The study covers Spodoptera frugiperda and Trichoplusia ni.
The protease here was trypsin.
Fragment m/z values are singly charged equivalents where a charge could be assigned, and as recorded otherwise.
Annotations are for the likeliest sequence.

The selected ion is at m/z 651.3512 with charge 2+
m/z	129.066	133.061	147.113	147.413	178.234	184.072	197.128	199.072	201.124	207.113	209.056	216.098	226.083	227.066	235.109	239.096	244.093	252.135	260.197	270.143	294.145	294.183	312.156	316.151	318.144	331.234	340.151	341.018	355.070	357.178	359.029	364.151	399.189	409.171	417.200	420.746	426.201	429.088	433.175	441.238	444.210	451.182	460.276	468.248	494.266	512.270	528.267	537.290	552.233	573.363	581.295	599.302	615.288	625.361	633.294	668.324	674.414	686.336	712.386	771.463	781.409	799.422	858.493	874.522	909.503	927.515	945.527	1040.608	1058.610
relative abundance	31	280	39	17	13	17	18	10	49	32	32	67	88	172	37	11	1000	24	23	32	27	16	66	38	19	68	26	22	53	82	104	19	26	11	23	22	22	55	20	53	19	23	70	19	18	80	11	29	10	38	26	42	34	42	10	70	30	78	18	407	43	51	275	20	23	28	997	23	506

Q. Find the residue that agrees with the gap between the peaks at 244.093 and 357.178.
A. Delta = 113.085; match: leucine or isoleucine (L/I) (residue mass 113.084).

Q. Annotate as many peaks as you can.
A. 147.113: y1, 201.124: int. IS, 216.098: a2, 226.083: b2-H2O, 227.066: b2-NH3, 244.093: b2, 260.197: y2, 331.234: y3, 340.151: b3-NH3, 357.178: b3, 420.746: y8-H2O++, 426.201: b4-H2O, 441.238: int. PTLE, 444.210: b4, 460.276: y4, 512.270: int. PTLEA, 573.363: y5, 625.361: int. PTLEAI, 674.414: y6, 771.463: y7, 858.493: y8, 927.515: y9-H2O, 945.527: y9, 1040.608: y10-H2O, 1058.610: y10

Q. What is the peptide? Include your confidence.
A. {"DQISSPTLEAIK": "99%"}

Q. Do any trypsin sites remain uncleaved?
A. No missed sites.

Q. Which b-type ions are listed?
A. b2, b3 and b4.

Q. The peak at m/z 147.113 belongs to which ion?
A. The peak at m/z 147.113 comes from y1, that is, the last residue (K), charge 1+.